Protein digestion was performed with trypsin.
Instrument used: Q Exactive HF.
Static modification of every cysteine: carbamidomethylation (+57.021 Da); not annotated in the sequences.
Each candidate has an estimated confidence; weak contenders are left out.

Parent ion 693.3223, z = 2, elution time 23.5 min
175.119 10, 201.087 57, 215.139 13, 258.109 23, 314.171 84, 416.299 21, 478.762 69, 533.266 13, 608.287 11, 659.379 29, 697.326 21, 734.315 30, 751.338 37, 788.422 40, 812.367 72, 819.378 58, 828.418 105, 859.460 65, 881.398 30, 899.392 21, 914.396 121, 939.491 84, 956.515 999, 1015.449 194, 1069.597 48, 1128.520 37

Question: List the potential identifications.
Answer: AADLTYW[Dioxidation]ESAAR (0.90)

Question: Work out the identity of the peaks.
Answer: 175.12 is y1; 258.11 is b3; 533.27 is y5; 734.32 is y6-NH3; 751.34 is y6; 914.40 is y7; 1015.45 is y8; 1128.52 is y9